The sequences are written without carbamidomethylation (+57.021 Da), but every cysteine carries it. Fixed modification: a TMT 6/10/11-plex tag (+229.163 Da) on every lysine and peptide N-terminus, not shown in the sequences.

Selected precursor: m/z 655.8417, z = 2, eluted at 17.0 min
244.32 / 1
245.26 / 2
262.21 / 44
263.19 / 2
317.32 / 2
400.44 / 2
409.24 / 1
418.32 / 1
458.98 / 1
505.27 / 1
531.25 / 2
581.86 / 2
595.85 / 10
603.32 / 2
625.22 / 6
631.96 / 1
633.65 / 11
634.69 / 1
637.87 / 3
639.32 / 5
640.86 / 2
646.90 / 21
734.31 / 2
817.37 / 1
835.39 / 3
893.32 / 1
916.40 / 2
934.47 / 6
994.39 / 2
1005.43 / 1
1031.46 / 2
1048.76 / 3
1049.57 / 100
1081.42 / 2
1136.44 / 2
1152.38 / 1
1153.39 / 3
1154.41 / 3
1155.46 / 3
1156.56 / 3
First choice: STSQTTVDSR - 99%
Elemental formula: C49[13C]4H92N15[15N]O22
Calculated mass: 1309.6677 Da
Share of listed intensity explained: 74%
Source protein: Ubiquinone biosynthesis O-methyltransferase, mitochondrial (Coq3, Q8BMS4)
Protein positions: 87-96
Peptide ends: one end was not made by the enzyme
Residues whose order the peaks leave open: T2-Q4, S9-R10
Explained peaks: {"1049.57": "b8+", "262.21": "y2+", "646.90": "p-H2O++", "633.65": "b4+", "934.47": "b7+", "835.39": "b6+", "1031.46": "b8-H2O+", "994.39": "y9+", "245.26": "y2-NH3+", "734.31": "b5+", "634.69": "b4+ isotope"}

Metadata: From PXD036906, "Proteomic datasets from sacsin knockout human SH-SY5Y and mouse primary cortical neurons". Sampled organism(s): Mus musculus. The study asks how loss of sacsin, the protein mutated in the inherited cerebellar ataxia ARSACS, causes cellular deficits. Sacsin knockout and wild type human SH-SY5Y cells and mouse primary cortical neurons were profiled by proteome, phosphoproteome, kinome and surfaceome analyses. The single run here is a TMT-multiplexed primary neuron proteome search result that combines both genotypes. Proteolysis was carried out with trypsin. Frag. method: CID. The fragment scans are low resolution (about ±0.5 m/z).